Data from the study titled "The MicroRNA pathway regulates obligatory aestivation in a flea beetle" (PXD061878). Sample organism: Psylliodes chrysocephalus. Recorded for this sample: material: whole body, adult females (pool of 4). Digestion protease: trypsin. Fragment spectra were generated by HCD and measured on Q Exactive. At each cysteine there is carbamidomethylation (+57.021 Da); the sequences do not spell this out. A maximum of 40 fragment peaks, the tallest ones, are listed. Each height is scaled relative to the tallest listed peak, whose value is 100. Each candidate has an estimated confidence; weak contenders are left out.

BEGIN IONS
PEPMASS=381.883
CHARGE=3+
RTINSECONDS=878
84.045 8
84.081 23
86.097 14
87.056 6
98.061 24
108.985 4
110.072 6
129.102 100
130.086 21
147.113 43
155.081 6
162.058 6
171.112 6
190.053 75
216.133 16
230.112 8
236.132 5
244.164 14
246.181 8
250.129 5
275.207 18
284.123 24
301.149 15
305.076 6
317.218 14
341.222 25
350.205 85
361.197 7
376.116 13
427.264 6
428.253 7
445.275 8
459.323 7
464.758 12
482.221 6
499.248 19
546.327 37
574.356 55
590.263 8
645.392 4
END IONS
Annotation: 147.113 y1 +K, 246.181 y2 +V, 317.218 y3 +A, 445.275 y4 +Q, 546.327 y5 +T, 645.392 y6 +V, 464.758 y9^2+ +PGE, 216.133 b2 +SK, 499.248 b5 +PGE, 250.129 b5^2+, 129.102 y1-18, 130.086 y1-17, 427.264 y4-18, 428.253 y4-17, 482.221 b5-17, 284.123 internal PGE, 301.149 internal TQA, 84.045 imm. E-18, 84.081 imm. K-17
Possible sequences:
1. SKPGEVTQAVK | 0.99
PTMs: none | Molecular formula: C49H86N14O17 | Calculated monoisotopic mass: 1142.6295 Da | Backbone bonds with an ion: 7 of 10 | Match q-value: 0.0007 | Species: Psylliodes chrysocephalus | Order not fixed by the main ion series: S1-K2, P3-E5